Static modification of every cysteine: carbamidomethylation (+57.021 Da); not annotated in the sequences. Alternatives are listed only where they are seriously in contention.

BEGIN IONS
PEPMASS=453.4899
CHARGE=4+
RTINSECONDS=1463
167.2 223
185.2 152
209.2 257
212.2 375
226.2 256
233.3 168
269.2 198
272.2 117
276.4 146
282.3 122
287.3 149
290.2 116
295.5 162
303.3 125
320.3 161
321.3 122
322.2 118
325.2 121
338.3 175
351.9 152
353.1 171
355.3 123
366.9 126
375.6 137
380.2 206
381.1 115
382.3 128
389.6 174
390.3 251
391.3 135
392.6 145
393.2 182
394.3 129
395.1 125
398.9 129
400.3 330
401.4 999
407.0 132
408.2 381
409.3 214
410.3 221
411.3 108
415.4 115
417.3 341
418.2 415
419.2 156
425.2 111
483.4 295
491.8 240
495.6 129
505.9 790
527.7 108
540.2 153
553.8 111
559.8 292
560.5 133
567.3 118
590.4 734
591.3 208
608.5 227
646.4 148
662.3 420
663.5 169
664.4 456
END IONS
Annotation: 282.3 y2 +EK(+6.02), 590.4 y5 +PPN, 401.4 y7²⁺ +PN, 608.5 y11²⁺, 505.9 b9²⁺, 408.2 b11³⁺ +PN, 591.3 y5 13C
Match: K(+6.02)PNLHGYGHPNPPNEK(+6.02) (0.90)
Modified residues: a heavy SILAC label on K1 and a heavy SILAC label on K16
Formula: C68[13C]12H119N25O23
Monoisotopic mass: 1809.9313 Da
Bonds covered: 4 of 15
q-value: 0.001
Measured neutral mass: 1809.930 Da
Order taken from the database: K1-H5, G6-H9, P10-N11, P12-N14, E15-K16

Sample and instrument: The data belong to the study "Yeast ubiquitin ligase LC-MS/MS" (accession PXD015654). Taxonomy: Saccharomyces cerevisiae. The study screens for substrates of the yeast ubiquitin ligase Hrt3 (F-box subunit of the SCF complex) by combining SILAC quantitative proteomics with Hrt3 overexpression and knockout. Light- and heavy-labelled cultures are mixed, and ubiquitin conjugates or total lysates are separated by SDS-PAGE into gel slices for LC-MS/MS. Recorded for this sample: material: cells; medium: synthetic complete medium (SILAC light/heavy); time: early logarithmic phase. Proteolytic enzyme: trypsin. Recorded with CID fragmentation (instrument: LTQ Orbitrap Velos). MS2 resolution: low (0.5 m/z tolerance).